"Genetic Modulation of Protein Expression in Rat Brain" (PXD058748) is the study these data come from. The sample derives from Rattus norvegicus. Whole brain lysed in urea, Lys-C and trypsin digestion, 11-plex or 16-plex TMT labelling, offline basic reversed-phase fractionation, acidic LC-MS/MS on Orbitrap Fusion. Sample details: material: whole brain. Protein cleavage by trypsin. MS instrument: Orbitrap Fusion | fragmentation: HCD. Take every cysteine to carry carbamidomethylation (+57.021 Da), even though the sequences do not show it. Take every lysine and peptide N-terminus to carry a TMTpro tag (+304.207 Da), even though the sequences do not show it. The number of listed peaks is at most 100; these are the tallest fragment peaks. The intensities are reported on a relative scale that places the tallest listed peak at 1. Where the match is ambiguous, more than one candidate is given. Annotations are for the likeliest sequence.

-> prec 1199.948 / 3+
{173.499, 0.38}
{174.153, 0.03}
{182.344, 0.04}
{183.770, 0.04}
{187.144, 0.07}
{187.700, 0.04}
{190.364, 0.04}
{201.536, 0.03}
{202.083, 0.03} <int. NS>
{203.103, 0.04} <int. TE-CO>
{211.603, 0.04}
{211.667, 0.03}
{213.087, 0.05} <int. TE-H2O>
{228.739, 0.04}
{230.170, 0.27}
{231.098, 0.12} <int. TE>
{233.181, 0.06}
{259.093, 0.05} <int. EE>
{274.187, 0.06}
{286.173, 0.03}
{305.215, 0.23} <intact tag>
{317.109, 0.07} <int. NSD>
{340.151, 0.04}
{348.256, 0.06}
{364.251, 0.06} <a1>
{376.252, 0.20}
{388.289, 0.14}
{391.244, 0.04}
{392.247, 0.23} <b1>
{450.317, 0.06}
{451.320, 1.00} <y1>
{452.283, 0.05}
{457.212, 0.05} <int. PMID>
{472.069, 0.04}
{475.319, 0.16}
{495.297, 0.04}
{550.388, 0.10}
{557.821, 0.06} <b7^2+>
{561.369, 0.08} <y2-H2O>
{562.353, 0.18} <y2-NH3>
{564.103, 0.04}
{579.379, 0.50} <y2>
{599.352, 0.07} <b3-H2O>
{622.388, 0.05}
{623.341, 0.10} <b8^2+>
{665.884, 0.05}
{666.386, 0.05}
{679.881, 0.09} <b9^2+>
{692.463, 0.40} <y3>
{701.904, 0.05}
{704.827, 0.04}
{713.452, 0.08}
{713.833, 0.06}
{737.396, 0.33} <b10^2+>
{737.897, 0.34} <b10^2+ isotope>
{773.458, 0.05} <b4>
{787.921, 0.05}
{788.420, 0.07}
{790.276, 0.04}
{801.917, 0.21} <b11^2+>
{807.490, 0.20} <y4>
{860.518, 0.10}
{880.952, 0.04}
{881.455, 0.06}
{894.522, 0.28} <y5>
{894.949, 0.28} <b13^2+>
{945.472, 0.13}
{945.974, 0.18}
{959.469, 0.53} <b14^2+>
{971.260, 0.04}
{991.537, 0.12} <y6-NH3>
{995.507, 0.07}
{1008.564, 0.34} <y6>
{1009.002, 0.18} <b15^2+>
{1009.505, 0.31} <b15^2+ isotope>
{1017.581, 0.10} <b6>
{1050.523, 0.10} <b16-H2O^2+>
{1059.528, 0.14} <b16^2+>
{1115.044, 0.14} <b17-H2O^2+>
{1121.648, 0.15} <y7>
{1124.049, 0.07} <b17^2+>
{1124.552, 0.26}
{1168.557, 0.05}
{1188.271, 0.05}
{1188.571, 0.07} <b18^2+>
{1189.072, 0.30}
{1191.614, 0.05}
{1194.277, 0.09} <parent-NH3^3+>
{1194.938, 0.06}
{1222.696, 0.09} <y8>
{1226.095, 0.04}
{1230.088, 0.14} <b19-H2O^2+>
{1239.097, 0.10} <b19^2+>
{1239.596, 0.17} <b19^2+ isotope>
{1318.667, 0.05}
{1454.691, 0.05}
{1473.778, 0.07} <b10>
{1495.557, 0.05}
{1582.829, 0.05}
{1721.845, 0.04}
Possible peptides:
- SPQRPFPMIDEGEEVTEETLNSDIQK - near certain, 99%
Mods: only the fixed ones | Intensity explained: 65% | Bonds covered: 21 of 25 | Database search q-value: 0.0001 | Protein's organism: Rattus norvegicus | Neutral mass: 3596.822 Da